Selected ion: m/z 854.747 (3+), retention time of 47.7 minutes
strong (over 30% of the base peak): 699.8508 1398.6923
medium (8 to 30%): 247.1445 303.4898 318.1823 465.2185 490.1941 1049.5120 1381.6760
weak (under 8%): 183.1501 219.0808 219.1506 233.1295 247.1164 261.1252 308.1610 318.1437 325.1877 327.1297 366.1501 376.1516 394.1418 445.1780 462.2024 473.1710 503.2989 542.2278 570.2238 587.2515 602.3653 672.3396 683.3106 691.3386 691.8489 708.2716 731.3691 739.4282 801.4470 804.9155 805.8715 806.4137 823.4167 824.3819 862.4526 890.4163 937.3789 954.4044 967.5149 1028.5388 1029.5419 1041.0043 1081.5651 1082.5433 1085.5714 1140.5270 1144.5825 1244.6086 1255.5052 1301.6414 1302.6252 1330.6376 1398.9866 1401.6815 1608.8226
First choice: VFAM(ox)PYDNPIPGYNNNHVNTLR
Chance of being right: 0.99
Chemical formula: C114H168N32O34S; Intensity explained: 76%; Bond coverage: 12 of 21; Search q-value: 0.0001; Protein: Glycogen phosphorylase (Glyp, Q9XTL9); Location: 222-243; Organism: Drosophila melanogaster; Measured neutral mass: 2561.219 Da
Peak labels: 219.0808 = int(AM(ox)), 219.1506 = a2, 233.1295 = int(PY-CO), 247.1445 = b2, 261.1252 = int(PY), 318.1437 = int(PGY), 318.1823 = b3, 325.1877 = int(NPI), 327.1297 = int(DNP), 366.1501 = int(FAM(ox)), 376.1516 = int(PYD), 465.2185 = b4, 490.1941 = int(PYDN), 503.2989 = y4, 587.2515 = int(PYDNP), 602.3653 = y5, 691.3386 = y12-NH3²⁺, 699.8508 = y12²⁺, 739.4282 = y6, 804.9155 = y14²⁺, 937.3789 = b8-NH3, 954.4044 = b8, 967.5149 = y8, 1041.0043 = y18-NH3²⁺, 1049.5120 = y18²⁺, 1081.5651 = y9, 1244.6086 = y10, 1301.6414 = y11, 1381.6760 = y12-NH3, 1398.6923 = y12, 1608.8226 = y14

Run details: The sample was obtained from Drosophila melanogaster. Conditions of this sample: material: cultured cells; medium: Schneider's Drosophila medium; time: 48 h. Peptides were produced with trypsin as the protease. Peptides were fragmented with HCD and the spectra were recorded on Q Exactive HF.